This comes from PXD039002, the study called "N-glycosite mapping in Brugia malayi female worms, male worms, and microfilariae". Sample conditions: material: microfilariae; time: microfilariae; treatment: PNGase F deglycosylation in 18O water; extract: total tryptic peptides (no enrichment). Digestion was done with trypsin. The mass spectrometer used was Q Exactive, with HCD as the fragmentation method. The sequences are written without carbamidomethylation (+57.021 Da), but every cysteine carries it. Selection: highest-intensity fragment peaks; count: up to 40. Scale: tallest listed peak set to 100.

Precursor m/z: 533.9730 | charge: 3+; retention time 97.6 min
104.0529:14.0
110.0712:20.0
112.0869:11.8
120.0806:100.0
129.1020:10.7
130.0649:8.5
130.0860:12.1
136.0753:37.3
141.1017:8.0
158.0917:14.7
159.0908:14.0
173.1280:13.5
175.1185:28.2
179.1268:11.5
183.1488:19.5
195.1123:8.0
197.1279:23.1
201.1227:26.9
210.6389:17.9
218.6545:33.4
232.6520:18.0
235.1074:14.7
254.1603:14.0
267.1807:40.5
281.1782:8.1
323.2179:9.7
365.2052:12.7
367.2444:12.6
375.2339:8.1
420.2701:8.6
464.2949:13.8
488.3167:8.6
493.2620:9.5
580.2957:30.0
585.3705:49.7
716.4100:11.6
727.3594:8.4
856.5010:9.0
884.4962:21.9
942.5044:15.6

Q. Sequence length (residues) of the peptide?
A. 14 amino acid residues.

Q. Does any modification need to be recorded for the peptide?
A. No modifications to list.

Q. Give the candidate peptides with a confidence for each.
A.
* LPRPPPPEMPLSLR [99%]

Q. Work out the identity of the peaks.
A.
104.0529,immonium M
112.0869,immonium R-NH3
158.0917,y1-NH3
175.1185,y1
183.1488,a2
232.6520,b4 2+
281.1782,b5 2+
367.2444,b3
375.2339,y3
464.2949,b4
488.3167,y4
585.3705,y5
716.4100,y6
856.5010,a8
884.4962,b8
942.5044,y8

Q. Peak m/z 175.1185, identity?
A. m/z 175.1185 is labelled y1, which refers to the last residue (R), charge 1+.

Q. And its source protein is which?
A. Phosphate carrier protein, mitochondrial (Bm13762, A0A0H5SBT6), residues 358 to 371.